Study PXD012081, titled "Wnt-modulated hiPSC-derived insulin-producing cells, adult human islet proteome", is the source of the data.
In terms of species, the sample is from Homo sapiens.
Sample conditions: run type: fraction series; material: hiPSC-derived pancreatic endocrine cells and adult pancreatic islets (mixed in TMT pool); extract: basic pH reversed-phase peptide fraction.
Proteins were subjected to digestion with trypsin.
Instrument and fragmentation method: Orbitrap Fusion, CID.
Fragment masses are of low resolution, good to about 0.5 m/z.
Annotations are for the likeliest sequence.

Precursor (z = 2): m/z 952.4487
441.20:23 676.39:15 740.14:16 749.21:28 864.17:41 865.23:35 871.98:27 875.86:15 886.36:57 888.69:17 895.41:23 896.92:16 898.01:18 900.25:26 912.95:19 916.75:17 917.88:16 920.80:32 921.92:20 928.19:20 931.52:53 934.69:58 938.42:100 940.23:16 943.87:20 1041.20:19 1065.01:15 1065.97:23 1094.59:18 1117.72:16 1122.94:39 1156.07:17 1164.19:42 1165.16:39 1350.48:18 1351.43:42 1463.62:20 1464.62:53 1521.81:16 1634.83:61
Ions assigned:
mz,ion
441.20,y4
740.14,y6
749.21,b5
864.17,b6
1164.19,b9
1350.48,b10
1463.62,b11
1165.16,b9 iso1
Peptide: (tmt)-ESSTDDSNVWIGLHD - near certain
Modifications: a TMT 6/10/11-plex tag on the N-terminus
Calculated mass: 1902.8798 Da
Share of listed intensity explained: 20%
Cleavages seen: 5 of 14
Source protein: Lithostathine-1-beta (REG1B, P48304)
Position in protein: 90-104
Taxon: Homo sapiens